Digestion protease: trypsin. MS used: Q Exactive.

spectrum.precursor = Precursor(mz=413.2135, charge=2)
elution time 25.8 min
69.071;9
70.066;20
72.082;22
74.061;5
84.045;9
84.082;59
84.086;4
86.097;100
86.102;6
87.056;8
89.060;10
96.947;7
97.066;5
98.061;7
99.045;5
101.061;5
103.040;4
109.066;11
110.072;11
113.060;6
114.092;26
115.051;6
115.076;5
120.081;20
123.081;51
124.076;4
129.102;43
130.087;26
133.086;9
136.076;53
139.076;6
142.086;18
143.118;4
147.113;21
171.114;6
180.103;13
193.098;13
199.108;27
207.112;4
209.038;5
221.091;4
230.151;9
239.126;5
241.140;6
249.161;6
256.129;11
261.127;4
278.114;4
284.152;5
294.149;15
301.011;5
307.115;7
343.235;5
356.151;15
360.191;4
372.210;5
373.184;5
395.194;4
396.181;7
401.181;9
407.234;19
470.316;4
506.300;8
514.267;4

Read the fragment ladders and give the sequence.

In neutral form, the 2+ precursor at m/z 413.2135 has a mass of 824.412 Da.

From the C-terminus, the y series, with water plus one proton (19.018) as its origin:
y1 147.113: +128.095 = K
y2 294.149: +147.036 = M(+15.99)
y3 407.234: +113.085 = L/I
Remainder from the last y ion to MH+: 418.19 = a gap, left open

b ladder as read from the N-terminus, with a proton (1.007) as the base:
b1 142.086: +141.079 = L/I with the terminal +27.99
b2 199.108: +57.022 = G
b3 256.129: +57.021 = G

Across the two ladders, b 256.129 to the complement of y 407.234: 163.06 = Y

The sequence assigned to this spectrum is [+27.9949]-LGGYLM[+15.9949]K, and its computed mass is 824.410 Da. The masses do not tell L from I, so that choice is not read from the ladders.

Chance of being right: 85%
Peaks accounted for: y1 +K at 147.11, y2 +M[+15.9949] at 294.15, y3 +L at 407.23, b1 +[+27.9949]-L at 142.09, b2 +G at 199.11, b3 +G at 256.13, y1-H2O at 129.10, y1-NH3 at 130.09, y2-CH4SO at 230.15, y3-CH4SO at 343.24, y4-CH4SO at 506.30, b4-H2O at 401.18, b5-H2O at 514.27, a1 at 114.09, a2 at 171.11, internal GGY at 278.11, immonium K-NH3 at 84.08, immonium L/I at 86.10, immonium Y at 136.08